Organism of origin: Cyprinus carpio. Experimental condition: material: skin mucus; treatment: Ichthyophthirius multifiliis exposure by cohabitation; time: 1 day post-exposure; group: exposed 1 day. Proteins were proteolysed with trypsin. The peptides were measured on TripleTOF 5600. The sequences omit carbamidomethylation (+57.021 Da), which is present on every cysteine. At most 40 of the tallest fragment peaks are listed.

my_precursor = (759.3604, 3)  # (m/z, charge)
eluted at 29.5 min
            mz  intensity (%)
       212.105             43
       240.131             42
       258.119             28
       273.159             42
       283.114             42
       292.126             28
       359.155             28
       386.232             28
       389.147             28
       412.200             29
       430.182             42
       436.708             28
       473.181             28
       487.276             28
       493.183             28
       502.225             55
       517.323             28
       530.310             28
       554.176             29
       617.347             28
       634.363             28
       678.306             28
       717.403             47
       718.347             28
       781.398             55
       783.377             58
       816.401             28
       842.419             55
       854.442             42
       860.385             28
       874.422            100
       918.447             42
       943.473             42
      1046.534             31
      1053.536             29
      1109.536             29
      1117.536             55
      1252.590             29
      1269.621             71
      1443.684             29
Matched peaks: 634.363 y5; 781.398 y6 +M(ox); 918.447 y7 +H; 1046.534 y8 +Q; 1117.536 y9 +A; 874.422 y15^2; 617.347 y5-NH3; 717.403 y6-CH4SO; 1269.621 y11-CH4SO; 1443.684 y12-H2O; 212.105 b3-H2O; 359.155 int. TGAE
Suggested sequence: ATGAEVTQGQTDAQHM(ox)FLAQR [90%]
Mods: oxidation on M16; Elemental formula: C94H150N30O34S; Precursor mass error: -2.5 ppm; Share of listed intensity explained: 37%; Bond coverage: 6 of 20; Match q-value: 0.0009; Stretches of unproven order: A1-V6, T7-D12, F17-R21